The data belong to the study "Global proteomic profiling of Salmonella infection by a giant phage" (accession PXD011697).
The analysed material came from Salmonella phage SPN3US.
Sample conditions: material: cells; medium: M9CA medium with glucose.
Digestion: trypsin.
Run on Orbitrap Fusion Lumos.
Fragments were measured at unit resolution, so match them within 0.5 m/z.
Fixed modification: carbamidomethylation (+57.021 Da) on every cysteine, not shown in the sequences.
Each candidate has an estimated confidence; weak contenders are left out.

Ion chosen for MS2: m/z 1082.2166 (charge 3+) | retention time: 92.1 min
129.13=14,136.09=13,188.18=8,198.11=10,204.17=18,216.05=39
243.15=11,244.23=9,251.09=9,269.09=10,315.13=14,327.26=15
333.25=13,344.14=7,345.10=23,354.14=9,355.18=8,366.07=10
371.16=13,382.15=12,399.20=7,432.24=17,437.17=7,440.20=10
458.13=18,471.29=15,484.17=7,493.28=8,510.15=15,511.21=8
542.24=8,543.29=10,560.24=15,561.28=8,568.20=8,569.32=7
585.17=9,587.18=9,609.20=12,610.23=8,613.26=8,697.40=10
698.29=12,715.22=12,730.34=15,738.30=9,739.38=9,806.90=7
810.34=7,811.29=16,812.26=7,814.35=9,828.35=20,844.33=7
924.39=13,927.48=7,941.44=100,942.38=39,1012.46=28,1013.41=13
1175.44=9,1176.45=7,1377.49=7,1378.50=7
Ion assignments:
* 204.17 = y2
* 333.25 = y3
* 432.24 = y4
* 560.24 = y5
* 730.34 = y7
* 844.33 = y8
* 1012.46 = y10
* 1175.44 = y11
* 1377.49 = y13
* 216.05 = b2
* 345.10 = b3
* 458.13 = b4
* 587.18 = b5
* 715.22 = b6
* 828.35 = b7
* 806.90 = b14(2+)
* 129.13 = y1-18
* 315.13 = y3-18
* 542.24 = y5-18
* 543.29 = y5-17
* 198.11 = b2-18
* 440.20 = b4-18
* 698.29 = b6-17
* 810.34 = b7-18
* 811.29 = b7-17
* 471.29 = y9(2+) or b8(2+)
* 924.39 = b8-17 or y9-17
* 941.44 = y9 or b8
* 136.09 = Y immonium
* 812.26 = b7-17 isotope
* 1013.41 = y10 isotope
* 1176.45 = y11 isotope
* 1378.50 = y13 isotope
Best hit: NTELEQLINDKLNSAAISDYAPNGLQVEGK - very high
Modified residues: none | Share of listed intensity explained: 63% | Bond coverage: 16 of 29 | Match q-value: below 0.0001 | Measured neutral mass: 3243.628 Da